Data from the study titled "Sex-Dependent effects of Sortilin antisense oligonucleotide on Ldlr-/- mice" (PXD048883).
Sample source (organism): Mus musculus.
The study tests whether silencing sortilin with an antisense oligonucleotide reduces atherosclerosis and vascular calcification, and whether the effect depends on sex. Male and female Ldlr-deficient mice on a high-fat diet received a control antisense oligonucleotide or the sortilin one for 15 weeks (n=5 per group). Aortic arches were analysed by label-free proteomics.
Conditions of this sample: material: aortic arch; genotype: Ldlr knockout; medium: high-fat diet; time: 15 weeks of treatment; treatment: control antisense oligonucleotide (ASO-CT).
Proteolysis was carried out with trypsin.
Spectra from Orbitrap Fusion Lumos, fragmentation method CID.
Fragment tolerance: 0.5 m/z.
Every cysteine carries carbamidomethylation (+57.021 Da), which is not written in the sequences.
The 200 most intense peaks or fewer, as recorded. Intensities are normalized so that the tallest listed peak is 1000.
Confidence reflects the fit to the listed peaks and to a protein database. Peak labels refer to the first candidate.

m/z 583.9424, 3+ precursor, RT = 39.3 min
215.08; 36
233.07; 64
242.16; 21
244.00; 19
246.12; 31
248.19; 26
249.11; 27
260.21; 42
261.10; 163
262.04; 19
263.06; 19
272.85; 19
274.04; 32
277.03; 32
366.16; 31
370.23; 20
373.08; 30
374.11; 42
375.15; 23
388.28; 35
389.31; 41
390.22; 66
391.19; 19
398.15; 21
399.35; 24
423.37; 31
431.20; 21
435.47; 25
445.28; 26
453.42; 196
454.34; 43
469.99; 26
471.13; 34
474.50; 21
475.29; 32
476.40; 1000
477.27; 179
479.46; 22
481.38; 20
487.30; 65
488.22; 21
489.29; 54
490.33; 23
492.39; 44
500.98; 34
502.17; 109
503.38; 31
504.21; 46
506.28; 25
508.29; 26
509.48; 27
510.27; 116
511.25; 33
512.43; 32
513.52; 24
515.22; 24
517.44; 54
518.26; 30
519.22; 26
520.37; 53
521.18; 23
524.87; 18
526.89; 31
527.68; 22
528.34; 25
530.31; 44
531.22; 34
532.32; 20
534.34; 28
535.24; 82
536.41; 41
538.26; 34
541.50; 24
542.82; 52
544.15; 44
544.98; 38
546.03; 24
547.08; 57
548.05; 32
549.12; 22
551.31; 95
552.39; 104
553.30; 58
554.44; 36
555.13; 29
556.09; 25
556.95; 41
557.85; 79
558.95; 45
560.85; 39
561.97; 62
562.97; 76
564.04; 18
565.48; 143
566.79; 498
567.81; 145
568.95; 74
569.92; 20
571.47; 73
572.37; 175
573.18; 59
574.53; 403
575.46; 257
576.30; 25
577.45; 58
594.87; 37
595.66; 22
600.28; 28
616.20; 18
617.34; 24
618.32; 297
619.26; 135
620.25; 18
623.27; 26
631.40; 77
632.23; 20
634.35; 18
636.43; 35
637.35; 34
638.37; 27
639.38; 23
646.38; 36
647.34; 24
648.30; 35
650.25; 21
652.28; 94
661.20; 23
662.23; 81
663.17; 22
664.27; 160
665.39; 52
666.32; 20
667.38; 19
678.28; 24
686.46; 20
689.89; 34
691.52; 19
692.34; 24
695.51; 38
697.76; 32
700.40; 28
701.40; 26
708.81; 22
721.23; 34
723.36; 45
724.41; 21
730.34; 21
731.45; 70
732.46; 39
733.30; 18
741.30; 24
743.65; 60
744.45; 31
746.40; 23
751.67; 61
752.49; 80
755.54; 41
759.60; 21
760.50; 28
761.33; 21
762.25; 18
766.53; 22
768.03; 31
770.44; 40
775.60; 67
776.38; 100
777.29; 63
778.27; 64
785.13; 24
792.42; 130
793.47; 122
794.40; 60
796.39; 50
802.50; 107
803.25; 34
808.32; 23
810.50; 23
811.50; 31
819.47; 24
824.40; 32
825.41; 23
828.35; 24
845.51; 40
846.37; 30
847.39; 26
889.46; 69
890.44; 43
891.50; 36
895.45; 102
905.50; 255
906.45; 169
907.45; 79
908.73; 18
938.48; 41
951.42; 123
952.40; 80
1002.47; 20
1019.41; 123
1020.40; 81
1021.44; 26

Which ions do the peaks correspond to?
y2+ at 248.19; y4+ at 489.29; y5+ at 618.32; y6+ at 731.45; y7+ at 845.51; b4+ at 515.22; b5+ at 662.23; b7+ at 905.50; b7++ at 453.42; b8+ at 1019.41; b8++ at 510.27; b9++ at 566.79; b13++ at 802.50; y4+ isotope at 490.33; y5+ isotope at 619.26; b5+ isotope at 663.17; y6+ isotope at 732.46; b7+ isotope at 906.45; b8+ isotope at 1020.40

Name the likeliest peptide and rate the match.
{"HM[Oxidation]ETFDQNIEQITK": "high"}

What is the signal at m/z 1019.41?
m/z 1019.41 is assigned as b8+, that is, the first 8 residues (HMETFDQN), charge 1+.